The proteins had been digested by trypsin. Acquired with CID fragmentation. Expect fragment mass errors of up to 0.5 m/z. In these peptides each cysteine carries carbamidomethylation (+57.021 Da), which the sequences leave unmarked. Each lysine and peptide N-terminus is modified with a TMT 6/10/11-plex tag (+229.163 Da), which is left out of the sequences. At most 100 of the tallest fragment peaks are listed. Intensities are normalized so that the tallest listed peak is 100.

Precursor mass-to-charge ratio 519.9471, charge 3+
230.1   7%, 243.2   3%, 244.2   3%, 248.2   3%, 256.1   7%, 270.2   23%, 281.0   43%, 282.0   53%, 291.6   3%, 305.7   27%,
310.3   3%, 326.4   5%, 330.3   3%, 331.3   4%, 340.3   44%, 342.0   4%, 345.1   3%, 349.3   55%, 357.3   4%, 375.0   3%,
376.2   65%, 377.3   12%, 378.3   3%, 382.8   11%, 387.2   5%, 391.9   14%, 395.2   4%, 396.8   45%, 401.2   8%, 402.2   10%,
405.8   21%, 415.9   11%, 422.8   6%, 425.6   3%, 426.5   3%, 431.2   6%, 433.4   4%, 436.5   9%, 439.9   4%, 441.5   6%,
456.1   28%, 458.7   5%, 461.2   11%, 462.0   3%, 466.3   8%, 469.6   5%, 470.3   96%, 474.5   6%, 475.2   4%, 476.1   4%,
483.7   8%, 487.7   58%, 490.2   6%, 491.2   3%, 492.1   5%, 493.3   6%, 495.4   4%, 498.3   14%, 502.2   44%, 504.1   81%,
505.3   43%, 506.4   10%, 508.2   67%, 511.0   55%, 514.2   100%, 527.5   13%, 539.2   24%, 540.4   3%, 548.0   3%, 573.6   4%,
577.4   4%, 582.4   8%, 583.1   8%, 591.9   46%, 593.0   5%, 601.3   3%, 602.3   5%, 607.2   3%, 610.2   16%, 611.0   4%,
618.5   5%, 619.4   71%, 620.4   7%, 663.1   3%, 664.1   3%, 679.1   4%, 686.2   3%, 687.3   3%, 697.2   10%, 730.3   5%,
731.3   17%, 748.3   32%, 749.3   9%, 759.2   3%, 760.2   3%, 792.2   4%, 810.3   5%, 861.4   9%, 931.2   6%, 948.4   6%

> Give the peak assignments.
  270.2 b3++
  305.7 b4++
  340.3 b5-H2O++
  349.3 b5++
  376.2 y1
  377.3 y1 isotope
  396.8 b6-H2O++
  402.2 b2
  405.8 b6++
  431.2 y5++
  461.2 b7-H2O++
  470.3 b7++
  505.3 y2
  506.4 y2 isotope
  514.2 p-H2O+++
  527.5 b8++
  539.2 b3
  540.4 b3 isotope
  591.9 b9++
  601.3 y3-H2O
  602.3 y3-NH3
  610.2 b4
  611.0 b4 isotope
  619.4 y3
  620.4 y3 isotope
  697.2 b5
  731.3 y4-NH3
  748.3 y4
  749.3 y4 isotope
  810.3 b6
  861.4 y5
  948.4 y6

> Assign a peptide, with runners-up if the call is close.
1. GDHASLENEK (almost certain)